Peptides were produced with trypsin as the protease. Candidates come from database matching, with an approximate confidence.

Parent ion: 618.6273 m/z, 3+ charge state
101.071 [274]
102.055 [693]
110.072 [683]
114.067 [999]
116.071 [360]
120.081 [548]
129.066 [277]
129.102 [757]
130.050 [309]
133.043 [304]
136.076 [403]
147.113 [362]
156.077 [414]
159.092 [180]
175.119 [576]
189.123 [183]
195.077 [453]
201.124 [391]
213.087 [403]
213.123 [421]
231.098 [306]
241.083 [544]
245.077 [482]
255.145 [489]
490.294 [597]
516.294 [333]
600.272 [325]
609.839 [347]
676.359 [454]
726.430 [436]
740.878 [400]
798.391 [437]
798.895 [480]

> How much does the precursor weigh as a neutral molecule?
The neutral mass is 1852.860 Da, from (m/z − 1.00728) × 3.

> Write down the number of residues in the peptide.
Residues: 15.

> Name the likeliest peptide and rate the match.
EEDEDEQPRPIPFPR
ID confidence: near certain
Lower-ranked matches: n/a

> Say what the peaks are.
101.07 (Imm-Q) | 102.06 (a1) | 120.08 (Imm-F) | 175.12 (y1) | 231.10 (a2) | 241.08 (b2-H2O) | 245.08 (int ED) | 255.15 (y2-NH3) | 490.29 (y8++) | 516.29 (y4) | 609.84 (y10-H2O++) | 676.36 (y11++) | 726.43 (y6) | 740.88 (y12++) | 798.39 (y13++) | 798.90 (y13++ M+1)

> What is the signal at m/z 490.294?
At m/z 490.294 the ion is y8++, which denotes the last 8 residues (PRPIPFPR), charge 2+.

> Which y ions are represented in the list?
y1, y4, y6, y8, y11, y12 and y13.